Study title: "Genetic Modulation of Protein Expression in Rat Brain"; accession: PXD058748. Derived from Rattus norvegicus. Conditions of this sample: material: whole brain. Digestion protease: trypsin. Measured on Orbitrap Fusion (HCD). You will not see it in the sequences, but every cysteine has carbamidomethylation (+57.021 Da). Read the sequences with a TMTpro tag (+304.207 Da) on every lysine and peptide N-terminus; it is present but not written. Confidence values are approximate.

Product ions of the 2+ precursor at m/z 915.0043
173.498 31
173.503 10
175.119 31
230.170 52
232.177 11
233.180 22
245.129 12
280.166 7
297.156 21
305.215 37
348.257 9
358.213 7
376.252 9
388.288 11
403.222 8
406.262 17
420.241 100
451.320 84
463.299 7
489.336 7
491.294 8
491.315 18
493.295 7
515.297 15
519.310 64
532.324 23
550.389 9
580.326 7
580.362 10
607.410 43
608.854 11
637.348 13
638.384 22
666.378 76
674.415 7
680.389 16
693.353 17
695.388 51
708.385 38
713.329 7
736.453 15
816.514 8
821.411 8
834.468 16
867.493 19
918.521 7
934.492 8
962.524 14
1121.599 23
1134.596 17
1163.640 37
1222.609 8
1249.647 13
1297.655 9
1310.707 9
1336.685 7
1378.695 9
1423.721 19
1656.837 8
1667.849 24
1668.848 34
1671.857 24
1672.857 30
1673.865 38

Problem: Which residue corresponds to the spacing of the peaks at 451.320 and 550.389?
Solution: A difference of 99.069 is observed; it matches valine (V), residue mass 99.068.

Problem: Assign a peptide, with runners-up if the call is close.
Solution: DVFPAQMEGVK 90%

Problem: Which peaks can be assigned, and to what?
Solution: y1 = 451.320 | y2 = 550.389 | y3 = 607.410 | y4 = 736.453 | y5 = 867.493 | y8 = 1163.640 | y9 = 1310.707 | b1 = 420.241 | b2 = 519.310 | b3 = 666.378 | b5 = 834.468 | b6 = 962.524 | b8 = 1222.609 | b10 = 1378.695 | a2 = 491.315 | a3 = 638.384 | FP internal = 245.129 | PAQ internal = 297.156 | cleaved tag = 305.215